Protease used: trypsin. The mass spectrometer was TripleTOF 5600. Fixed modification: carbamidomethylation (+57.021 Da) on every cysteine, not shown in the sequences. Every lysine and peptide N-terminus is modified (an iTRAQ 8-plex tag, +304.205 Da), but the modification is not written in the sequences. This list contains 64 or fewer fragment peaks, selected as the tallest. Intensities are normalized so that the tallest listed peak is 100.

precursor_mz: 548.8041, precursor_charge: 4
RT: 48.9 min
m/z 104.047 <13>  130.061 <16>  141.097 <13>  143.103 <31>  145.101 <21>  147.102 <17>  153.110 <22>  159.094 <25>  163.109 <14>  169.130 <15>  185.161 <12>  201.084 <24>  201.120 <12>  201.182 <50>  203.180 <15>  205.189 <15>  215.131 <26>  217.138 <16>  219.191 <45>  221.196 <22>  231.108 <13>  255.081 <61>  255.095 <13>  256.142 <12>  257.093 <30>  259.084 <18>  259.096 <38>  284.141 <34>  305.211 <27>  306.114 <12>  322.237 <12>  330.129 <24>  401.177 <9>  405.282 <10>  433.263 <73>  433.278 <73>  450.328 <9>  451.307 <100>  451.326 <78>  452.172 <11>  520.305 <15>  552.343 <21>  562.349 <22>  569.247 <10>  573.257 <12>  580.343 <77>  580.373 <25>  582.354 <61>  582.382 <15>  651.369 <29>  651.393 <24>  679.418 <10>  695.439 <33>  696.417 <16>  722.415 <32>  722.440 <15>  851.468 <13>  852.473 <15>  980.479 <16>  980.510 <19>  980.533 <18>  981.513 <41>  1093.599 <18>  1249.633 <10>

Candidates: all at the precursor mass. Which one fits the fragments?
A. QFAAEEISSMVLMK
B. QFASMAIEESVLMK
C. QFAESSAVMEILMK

Answer: A (QFAAEEISSMVLMK). Ion types: b and y; matched: 10 for A, 6 for B and 6 for C.

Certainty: very high
Peaks accounted for: 306.114 -> int SSM | 330.129 -> int AEE | 405.282 -> a(1) | 433.278 -> b(1) | 451.326 -> y(1) | 552.343 -> a(2) | 580.343 -> b(2) | 582.354 -> y(2) | 651.369 -> b(3) | 695.439 -> y(3) | 722.415 -> b(4) | 851.468 -> b(5) | 980.510 -> b(6) | 1093.599 -> b(7) | 1249.633 -> b(9)-H2O